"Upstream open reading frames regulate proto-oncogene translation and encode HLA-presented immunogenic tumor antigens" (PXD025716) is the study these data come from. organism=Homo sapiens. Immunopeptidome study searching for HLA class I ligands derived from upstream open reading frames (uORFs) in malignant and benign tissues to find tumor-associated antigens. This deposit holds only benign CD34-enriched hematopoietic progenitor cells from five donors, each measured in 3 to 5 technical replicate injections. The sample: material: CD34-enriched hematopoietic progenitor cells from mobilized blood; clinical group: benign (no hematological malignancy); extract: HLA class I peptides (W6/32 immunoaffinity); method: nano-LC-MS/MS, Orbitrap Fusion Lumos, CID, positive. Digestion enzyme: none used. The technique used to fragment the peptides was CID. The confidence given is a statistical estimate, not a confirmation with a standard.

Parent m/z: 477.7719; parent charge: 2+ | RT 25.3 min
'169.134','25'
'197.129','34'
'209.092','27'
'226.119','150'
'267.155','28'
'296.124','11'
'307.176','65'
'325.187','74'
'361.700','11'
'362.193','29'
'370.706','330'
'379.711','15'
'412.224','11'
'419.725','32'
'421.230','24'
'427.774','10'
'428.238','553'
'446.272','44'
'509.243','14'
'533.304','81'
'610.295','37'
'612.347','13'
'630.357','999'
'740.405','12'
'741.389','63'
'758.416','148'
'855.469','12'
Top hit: VPQPSGRTL
Confidence in the match: very high
Competing matches: n/a
Elemental formula: C41H71N13O13
Mass error: -0.2 ppm
Backbone bonds with an ion: 7 of 8
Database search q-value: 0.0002
From protein: Nuclear factor of activated T-cells, cytoplasmic 1 (NFATC1, O95644)
Protein's organism: Homo sapiens
Observed mass: 953.529 Da
Order not fixed by the main ion series: G6-R7
Labelled peaks: 630.36 = y6; 428.24 = y8++; 370.71 = y7-H2O++; 226.12 = PQ internal; 758.42 = y7; 533.30 = y5; 325.19 = b3; 307.18 = b3-H2O; 741.39 = y7-NH3; 446.27 = y4; 197.13 = b2; 419.73 = y8-NH3++; 267.16 = y5++; 169.13 = a2; 379.71 = y7++; 612.35 = y6-H2O; 740.41 = y7-H2O; 855.47 = y8; 412.22 = b8++; 361.70 = b7++